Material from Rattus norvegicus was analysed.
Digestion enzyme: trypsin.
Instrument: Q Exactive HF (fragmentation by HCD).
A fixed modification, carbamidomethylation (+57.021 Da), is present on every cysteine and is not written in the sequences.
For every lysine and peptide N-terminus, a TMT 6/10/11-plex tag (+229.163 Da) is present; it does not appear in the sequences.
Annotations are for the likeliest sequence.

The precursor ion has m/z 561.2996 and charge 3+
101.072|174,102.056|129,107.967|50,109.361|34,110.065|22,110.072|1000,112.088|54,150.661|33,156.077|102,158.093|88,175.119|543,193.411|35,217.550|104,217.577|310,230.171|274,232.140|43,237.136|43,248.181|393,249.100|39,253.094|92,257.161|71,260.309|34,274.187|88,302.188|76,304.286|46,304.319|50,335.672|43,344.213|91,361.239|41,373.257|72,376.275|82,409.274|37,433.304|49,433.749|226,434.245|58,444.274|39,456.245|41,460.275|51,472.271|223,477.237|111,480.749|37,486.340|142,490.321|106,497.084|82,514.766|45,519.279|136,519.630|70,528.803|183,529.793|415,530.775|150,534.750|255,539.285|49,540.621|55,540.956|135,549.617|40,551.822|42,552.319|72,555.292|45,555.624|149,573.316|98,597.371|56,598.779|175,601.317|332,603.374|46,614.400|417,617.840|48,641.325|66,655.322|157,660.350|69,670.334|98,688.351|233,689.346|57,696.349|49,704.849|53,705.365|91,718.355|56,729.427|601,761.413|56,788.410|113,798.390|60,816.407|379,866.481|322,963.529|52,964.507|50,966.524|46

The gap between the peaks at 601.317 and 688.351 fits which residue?
The observed gap, 87.034, agrees with the residue mass of serine (S), 87.032.

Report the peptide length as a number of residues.
Residues: 13.

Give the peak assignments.
y1 +R	175.119
y2 +V	274.187
y3 +V	373.257
y4 +L	486.340
y5 +Q	614.400
y6 +D	729.427
y7 +H	866.481
y7(2+)	433.749
b2 +GG	344.213
b3 +Q	472.271
b4 +E	601.317
b5 +S	688.351
b6 +Q	816.407
b7(2+) +H	477.237
b8(2+) +D	534.750
b9(2+) +Q	598.779
b10(2+) +L	655.322
y1-17	158.093
y2-17	257.161
y5-17	597.371
y12-18(2+)	689.346
b5-18	670.334
b6-18	798.390
b11-17(2+)	696.349
a3	444.274
a5	660.350
a6	788.410
parent-18(3+)	555.292
parent-17(3+)	555.624
internal HD	253.094
internal DQLV	456.245
Q immonium	101.072
E immonium	102.056
H immonium	110.072
R-17 immonium	112.088
whole tag	230.171

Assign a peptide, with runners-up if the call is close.
GGQESQHDQLVVR - confident

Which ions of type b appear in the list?
b2, b3, b4, b5, b6, b7, b8, b9 and b10.

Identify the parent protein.
Golgi membrane protein 1 (Golm1, A0ABK0M4C4), residues 386 to 398.

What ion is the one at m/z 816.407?
The peak at m/z 816.407 belongs to b6, i.e. the first 6 residues (GGQESQ), charge 1+.